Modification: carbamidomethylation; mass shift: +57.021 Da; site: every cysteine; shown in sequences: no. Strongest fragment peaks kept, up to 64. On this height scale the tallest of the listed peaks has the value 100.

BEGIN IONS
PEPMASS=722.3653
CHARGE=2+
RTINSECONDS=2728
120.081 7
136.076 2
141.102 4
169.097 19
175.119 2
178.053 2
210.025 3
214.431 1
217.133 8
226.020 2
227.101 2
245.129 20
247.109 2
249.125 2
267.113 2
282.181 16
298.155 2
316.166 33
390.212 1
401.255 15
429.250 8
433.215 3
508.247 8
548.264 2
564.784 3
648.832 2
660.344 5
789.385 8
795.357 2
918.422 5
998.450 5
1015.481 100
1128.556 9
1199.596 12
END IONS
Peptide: FPALPEENIGNSR
Certainty: 99%
Theoretical neutral mass: 1442.7154 Da; Intensity explained: 93%; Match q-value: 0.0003; Order not shown by the fragments: N8-I9, G10-S12
Assignments: 1015.481 (y(9)), 316.166 (b(3)), 245.129 (b(2)), 169.097 (int PA), 282.181 (int PAL), 401.255 (a(4)), 1199.596 (y(11)), 1128.556 (y(10)), 429.250 (b(4)), 789.385 (y(7)), 217.133 (a(2)), 508.247 (y(9)^2), 120.081 (immonium F), 660.344 (y(6)), 918.422 (y(8)), 998.450 (y(9)-NH3), 141.102 (int PA-CO), 433.215 (y(4)), 564.784 (y(10)^2), 298.155 (b(3)-H2O), 227.101 (int PE), 648.832 (y(12)^2), 175.119 (y(1))

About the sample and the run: Enzymatic digestion was performed using trypsin. The instrument was Q Exactive, and the fragmentation method was HCD.